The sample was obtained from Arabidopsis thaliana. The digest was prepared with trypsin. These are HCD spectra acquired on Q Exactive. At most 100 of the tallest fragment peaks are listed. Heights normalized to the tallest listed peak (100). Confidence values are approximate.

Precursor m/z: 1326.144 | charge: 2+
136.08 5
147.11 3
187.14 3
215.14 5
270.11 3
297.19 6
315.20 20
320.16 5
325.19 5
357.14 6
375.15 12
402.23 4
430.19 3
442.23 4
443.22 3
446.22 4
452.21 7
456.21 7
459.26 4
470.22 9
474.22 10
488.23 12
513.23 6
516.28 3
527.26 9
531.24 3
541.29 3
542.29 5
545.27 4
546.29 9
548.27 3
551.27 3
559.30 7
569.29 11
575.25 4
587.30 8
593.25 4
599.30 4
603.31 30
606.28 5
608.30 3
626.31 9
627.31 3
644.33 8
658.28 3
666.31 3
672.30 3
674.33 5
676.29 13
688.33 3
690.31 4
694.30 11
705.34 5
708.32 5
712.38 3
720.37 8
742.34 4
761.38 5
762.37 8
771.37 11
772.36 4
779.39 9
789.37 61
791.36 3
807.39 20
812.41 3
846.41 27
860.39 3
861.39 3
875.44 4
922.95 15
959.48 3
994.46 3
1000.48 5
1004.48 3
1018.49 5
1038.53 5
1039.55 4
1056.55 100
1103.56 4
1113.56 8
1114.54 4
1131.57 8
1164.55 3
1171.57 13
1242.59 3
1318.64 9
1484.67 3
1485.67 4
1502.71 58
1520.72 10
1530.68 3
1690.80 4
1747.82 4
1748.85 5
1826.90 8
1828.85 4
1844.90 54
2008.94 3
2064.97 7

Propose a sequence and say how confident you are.
LTGTDVGYPGGLW[+15.9949]FDPLGWGSGSPAK
Probability correct: 0.90
Other possibilities: n/a

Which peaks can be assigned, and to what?
1056.55 y11 | 789.37 b8-H2O | 1502.71 y14-H2O | 1844.90 y18 | 603.31 y7 | 846.41 y9 | 807.39 b8 | 315.20 y3 | 922.95 y18²⁺ | 1171.57 y12 | 488.23 b5 | 375.15 TGTD internal | 771.37 y8-H2O | 569.29 b6-H2O | 1520.72 y14 | 527.26 PGGLW[+15.9949] internal | 779.39 a8 | 470.22 b5-H2O | 1318.64 y13 | 546.29 y6 | 626.31 b7-H2O | 644.33 b7 | 1131.57 b12 | 1826.90 y18-H2O | 587.30 b6 | 1113.56 b12-H2O | 2064.97 y20 | 297.19 y3-H2O | 1018.49 b11 | 325.19 PGGL internal | 136.08 Imm-Y | 1038.53 y11-H2O | 1000.48 b11-H2O | 215.14 b2 | 320.16 VGY internal | 674.33 PGGLW[+15.9949]F internal | 1690.80 y16 | 772.36 y8-NH3 | 402.23 y4 | 459.26 y5 | 1747.82 y17 | 442.23 y5-NH3 | 147.11 y1 | 1004.48 y19²⁺ | 187.14 a2 | 959.48 y10

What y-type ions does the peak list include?
y1, y3, y4, y5, y6, y7, y9, y10, y11, y12, y13, y14, y16, y17, y18, y19 and y20.

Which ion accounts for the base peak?
At m/z 1056.55: y11, corresponding to the last 11 residues (PLGWGSGSPAK), charge 1+.

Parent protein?
Photosystem I chlorophyll a/b-binding protein 2, chloroplastic (LHCA2, Q9SYW8), residues 176 to 201; it is shared, with other genes numbering 1.

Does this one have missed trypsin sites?
There are none.